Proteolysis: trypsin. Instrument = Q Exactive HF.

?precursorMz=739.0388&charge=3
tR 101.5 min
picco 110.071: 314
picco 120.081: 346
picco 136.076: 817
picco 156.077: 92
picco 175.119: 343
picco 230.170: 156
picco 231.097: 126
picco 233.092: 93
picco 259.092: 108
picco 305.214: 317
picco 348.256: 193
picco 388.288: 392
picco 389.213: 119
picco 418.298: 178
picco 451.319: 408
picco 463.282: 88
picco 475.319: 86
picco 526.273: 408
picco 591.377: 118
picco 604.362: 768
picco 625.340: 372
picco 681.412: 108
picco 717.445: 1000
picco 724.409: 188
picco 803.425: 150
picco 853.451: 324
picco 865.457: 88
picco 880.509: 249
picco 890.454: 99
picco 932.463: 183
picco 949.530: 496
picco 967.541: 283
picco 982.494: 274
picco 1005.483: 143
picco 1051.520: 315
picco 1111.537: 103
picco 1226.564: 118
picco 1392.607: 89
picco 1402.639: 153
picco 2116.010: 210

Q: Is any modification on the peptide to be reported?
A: Yep: a TMTpro tag on the N-terminus, phosphorylation on S10 and a TMTpro tag on K12.

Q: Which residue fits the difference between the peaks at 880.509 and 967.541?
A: The interval measures 87.032 and matches serine (S), residue mass 87.032.

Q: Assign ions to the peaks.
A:
mz,ion
681.412,y3
418.298,b1
475.319,b2
604.362,b3
717.445,b4
880.509,b5
967.541,b6
231.097,y2-H2O
865.457,y5-H3PO4
1051.520,y7-H3PO4
949.530,b6-H2O
136.076,immonium Y
305.214,tag ion

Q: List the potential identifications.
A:
- [+304.2071]-LGELYSVGES[+79.9663]DK[+304.2071]ET [0.99]